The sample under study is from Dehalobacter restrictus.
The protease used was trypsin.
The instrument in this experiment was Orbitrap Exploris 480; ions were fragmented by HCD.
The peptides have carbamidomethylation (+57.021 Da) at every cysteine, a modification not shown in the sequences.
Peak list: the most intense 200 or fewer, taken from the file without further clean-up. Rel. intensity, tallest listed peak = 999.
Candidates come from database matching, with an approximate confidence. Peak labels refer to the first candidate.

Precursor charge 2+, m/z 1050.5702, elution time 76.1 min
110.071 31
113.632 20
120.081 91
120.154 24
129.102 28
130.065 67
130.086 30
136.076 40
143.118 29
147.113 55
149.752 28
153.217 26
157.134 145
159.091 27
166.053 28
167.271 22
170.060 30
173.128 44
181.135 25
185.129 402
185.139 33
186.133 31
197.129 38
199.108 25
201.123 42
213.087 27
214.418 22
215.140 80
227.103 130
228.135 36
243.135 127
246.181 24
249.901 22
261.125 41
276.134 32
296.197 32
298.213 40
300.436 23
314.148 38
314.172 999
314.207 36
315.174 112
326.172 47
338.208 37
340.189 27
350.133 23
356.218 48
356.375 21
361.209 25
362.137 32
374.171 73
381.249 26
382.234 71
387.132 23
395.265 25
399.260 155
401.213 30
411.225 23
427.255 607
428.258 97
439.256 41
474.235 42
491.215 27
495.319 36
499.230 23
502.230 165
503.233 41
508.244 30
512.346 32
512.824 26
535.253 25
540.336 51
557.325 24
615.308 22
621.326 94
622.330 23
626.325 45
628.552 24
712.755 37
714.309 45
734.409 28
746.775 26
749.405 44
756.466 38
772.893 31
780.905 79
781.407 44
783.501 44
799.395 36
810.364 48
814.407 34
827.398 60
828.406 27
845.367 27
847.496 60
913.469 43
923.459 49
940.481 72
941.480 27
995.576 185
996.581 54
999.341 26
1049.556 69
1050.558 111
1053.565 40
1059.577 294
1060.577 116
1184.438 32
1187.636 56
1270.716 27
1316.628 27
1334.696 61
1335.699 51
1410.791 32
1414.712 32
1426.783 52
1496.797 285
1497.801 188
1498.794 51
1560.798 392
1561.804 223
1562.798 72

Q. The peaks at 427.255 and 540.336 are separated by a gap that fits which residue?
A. The match is leucine or isoleucine (L/I): gap 113.081, residue mass 113.084.

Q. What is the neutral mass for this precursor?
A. That works out to 2099.126 Da: (m/z − 1.00728) × 2.

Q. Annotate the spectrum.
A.
m/z 147.11: y1
m/z 246.18: y2
m/z 361.21: y3
m/z 508.24: y4
m/z 621.33: y5
m/z 734.41: y6
m/z 847.50: y7
m/z 1059.58: y9
m/z 1187.64: y10
m/z 1334.70: y11
m/z 1560.80: y13
m/z 780.91: y13²⁺
m/z 185.13: b2
m/z 314.17: b3
m/z 427.26: b4
m/z 540.34: b5
m/z 129.10: y1-H2O
m/z 130.09: y1-NH3
m/z 491.22: y4-NH3
m/z 783.50: y7-CH4SO
m/z 995.58: y9-CH4SO
m/z 1496.80: y13-CH4SO
m/z 157.13: a2
m/z 399.26: a4
m/z 512.35: a5
m/z 199.11: internal PE-CO
m/z 213.09: internal PD
m/z 215.14: internal LE-CO
m/z 227.10: internal PE
m/z 243.14: internal LE
m/z 261.13: internal IM[Oxidation]
m/z 276.13: internal FQ
m/z 326.17: internal PDL
m/z 338.21: internal LEI-H2O
m/z 340.19: internal IPE
m/z 356.22: internal LEI
m/z 362.14: internal M[Oxidation]DV
m/z 374.17: internal PEF
m/z 439.26: internal PDLI
m/z 502.23: internal PEFQ
m/z 714.31: internal PEFQPD
m/z 120.08: imm(F)
m/z 186.13: b2 iso1
m/z 315.17: b3 iso1
m/z 428.26: b4 iso1
m/z 503.23: internal PEFQ iso1
m/z 622.33: y5 iso1
m/z 781.41: y13²⁺ iso1
m/z 996.58: y9-CH4SO iso1
m/z 1060.58: y9 iso1
m/z 1335.70: y11 iso1
m/z 1497.80: y13-CH4SO iso1
m/z 1498.79: y13-CH4SO iso2
m/z 1561.80: y13 iso1
m/z 1562.80: y13 iso2

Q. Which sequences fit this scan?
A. ALEIIPEFQPDLIIM[Oxidation]DVK - 0.99

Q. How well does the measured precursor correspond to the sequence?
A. Computed m/z 1050.5685, giving +1.6 ppm error.

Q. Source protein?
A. Stage 0 sporulation protein A homolog (GQ588_14435, A0A857DLS0), residues 37 to 54.

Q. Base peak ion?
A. Ion: b3. m/z: 314.172. Corresponds to the first 3 residues (ALE), charge 1+.

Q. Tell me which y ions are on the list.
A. y1, y2, y3, y4, y5, y6, y7, y9, y10, y11 and y13.